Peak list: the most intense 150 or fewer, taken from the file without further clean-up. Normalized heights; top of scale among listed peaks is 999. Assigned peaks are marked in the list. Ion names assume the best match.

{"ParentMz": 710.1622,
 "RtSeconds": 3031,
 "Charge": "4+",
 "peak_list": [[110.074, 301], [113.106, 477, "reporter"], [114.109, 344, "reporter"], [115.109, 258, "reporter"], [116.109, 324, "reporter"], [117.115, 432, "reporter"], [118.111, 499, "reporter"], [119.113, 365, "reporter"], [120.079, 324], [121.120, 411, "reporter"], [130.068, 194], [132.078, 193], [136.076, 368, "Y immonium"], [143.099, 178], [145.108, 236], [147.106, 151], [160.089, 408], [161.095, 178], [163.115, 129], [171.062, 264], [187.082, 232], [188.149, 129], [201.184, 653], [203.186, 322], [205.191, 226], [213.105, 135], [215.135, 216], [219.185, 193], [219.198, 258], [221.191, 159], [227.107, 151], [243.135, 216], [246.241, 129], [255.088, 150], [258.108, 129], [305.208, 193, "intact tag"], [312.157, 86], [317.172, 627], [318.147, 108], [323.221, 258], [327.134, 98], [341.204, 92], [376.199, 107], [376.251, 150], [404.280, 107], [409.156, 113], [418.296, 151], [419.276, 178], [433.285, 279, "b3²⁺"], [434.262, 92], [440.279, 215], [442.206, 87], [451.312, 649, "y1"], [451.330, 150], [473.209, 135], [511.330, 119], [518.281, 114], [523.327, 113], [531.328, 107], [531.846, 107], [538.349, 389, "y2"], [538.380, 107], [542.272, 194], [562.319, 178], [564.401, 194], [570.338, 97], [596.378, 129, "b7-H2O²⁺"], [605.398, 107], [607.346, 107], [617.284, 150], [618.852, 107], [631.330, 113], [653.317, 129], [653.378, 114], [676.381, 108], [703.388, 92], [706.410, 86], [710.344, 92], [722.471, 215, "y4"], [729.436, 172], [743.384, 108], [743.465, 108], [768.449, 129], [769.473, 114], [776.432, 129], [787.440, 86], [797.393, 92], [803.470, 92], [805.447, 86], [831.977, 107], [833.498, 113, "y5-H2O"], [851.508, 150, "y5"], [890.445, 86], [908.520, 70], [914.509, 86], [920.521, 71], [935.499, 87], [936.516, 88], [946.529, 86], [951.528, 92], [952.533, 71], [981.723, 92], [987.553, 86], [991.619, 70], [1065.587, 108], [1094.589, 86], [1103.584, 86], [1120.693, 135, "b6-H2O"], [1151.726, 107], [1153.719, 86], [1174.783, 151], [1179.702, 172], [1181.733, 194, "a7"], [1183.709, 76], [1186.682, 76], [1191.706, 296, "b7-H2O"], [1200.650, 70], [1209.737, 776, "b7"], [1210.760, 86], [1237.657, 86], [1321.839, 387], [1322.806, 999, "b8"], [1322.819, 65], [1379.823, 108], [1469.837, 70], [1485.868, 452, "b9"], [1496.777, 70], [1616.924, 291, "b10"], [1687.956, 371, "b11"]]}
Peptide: [iTRAQ8plex]-K[iTRAQ8plex]GAVSSALYMAWLEALSK[iTRAQ8plex]
Reliability: 99%
Molecular formula: C109[13C]21H213N30[15N]3O34S | Calculated monoisotopic mass: 2836.6289 Da | Precursor mass error: -3.2 ppm | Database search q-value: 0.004 | Source protein: Solute carrier family 12 member 2 (Slc12a2, P55012) | Organism: Mus musculus | Residues the ladder does not order: K1-A3, V4-A7, W12-L13, A15-L16

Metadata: Species of origin: Mus musculus. Recorded for this sample: material: cultured fibroblast cells; time: 24 h treatment; medium: DMEM with 10% fetal bovine serum; mixed in run: normal NIH-3T3 and Ras-transformed NIH-3T3 cells treated with vehicle (DMSO), geldanamycin, PU-H71 or pochoxime A. The peptides come from proteins digested with trypsin. The measurements were made on TripleTOF 5600.